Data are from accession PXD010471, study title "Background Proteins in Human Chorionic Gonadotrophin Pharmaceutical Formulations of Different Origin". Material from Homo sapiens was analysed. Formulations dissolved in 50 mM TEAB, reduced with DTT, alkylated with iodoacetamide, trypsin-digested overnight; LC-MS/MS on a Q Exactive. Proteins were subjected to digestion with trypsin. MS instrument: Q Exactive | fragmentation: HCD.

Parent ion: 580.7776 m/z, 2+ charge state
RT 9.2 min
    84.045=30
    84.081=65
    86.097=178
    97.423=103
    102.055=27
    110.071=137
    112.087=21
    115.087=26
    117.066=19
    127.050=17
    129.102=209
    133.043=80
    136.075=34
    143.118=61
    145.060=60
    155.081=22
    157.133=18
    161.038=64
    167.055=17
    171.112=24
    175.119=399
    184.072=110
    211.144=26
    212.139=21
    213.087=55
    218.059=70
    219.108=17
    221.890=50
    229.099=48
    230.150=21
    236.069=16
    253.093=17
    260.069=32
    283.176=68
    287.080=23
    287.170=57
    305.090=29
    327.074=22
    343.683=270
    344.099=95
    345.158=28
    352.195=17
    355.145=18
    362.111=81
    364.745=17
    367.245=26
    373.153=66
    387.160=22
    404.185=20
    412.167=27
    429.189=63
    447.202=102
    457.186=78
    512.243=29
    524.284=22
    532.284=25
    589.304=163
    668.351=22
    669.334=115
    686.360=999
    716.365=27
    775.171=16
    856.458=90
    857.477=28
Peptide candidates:
1. C[Carbamidomethyl]GSGLPGKNDR (secure)
Formula: C45H77N17O17S
Precursor mass error: +0.2 ppm
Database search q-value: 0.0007
Protein: Ly6/PLAUR domain-containing protein 3 (LYPD3, O95274)
Protein positions: 82-92
Protein's organism: Homo sapiens
Observed mass: 1159.541 Da
Peptide ends: one end was not made by the enzyme
Order not fixed by the main ion series: C1-G2, N9-D10
Fragment annotation:
* 175.119 = y(1)
* 404.185 = y(3)
* 532.284 = y(4)
* 589.304 = y(5)
* 686.360 = y(6)
* 343.683 = y(6)^2
* 856.458 = y(8)
* 218.059 = b(2)
* 305.090 = b(3)
* 362.111 = b(4)
* 387.160 = y(3)-NH3
* 668.351 = y(6)-H2O
* 669.334 = y(6)-NH3
* 287.080 = b(3)-H2O
* 344.099 = b(4)-H2O
* 457.186 = b(5)-H2O
* 133.043 = a(1)
* 117.066 = internal GS-CO
* 127.050 = internal GS-H2O
* 143.118 = internal GL-CO
* 145.060 = internal GS
* 155.081 = internal PG
* 171.112 = internal GL
* 211.144 = internal LP
* 283.176 = internal PGK
* 512.243 = internal PGKND
* 84.081 = imm(K-NH3)
* 86.097 = imm(L/I)
* 112.087 = imm(R-NH3)